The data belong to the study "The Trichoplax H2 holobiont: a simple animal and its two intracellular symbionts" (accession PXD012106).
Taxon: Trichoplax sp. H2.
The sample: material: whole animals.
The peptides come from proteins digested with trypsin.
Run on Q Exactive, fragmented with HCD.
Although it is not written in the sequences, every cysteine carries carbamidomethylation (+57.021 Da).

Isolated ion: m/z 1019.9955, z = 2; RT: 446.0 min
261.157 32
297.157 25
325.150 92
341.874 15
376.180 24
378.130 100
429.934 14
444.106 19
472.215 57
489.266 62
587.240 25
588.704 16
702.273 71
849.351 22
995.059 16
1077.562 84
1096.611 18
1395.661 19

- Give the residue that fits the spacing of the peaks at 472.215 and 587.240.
  It works out to 115.025, which fits aspartate (D) (residue mass 115.027).

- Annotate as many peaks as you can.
  261.157 = y2 +NK, 376.180 = y3 +D, 489.266 = y4 +I, 1077.562 = y10, 325.150 = b3 +(pyro)-QNV, 472.215 = b4 +F, 587.240 = b5 +D, 702.273 = b6 +D, 849.351 = b7 +F, 297.157 = a3, 378.130 = internal-FDD

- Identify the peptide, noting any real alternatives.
  * (pyro)-QNVFDDFIGAAEFLIDNK [99%]